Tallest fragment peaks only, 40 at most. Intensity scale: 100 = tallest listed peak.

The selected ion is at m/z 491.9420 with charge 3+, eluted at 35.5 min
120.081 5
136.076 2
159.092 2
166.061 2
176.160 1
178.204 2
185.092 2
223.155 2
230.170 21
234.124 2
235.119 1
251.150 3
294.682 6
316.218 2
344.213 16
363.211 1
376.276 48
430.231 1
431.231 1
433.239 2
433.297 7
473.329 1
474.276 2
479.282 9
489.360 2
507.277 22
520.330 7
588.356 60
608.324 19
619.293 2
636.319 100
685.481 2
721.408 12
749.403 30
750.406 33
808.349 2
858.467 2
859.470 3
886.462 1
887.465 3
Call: (+229.16)-NYELHPDK(+229.16) - 0.99
PTMs: a TMT 6/10/11-plex tag on the N-terminus and a TMT 6/10/11-plex tag on K8 | Calculated monoisotopic mass: 1472.8029 Da | Precursor mass error: +0.8 ppm | Cleavages seen: 6 of 7 | Precursor neutral mass: 1472.804 Da
Labelled peaks: y(1) 376.276, y(3) 588.356, y(3)++ 294.682, y(4)++ 363.211, b(1) 344.213, b(2) 507.277, b(3) 636.319, b(4) 749.403, b(5) 886.462, y(2)-NH3 474.276, b(3)-NH3 619.293, a(1) 316.218, a(2) 479.282, a(3) 608.324, a(4) 721.408, a(5) 858.467, int(LH-CO) 223.155, int(HP) 235.119, int(LH) 251.150, imm. Y 136.076, intact tag 230.170

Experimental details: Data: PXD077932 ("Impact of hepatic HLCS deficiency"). Biological source: Mus musculus. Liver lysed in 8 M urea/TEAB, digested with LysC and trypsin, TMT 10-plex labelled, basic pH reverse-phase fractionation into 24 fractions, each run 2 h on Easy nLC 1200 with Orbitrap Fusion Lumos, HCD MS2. Proteins were proteolysed with trypsin. Measured on Orbitrap Fusion Lumos (HCD).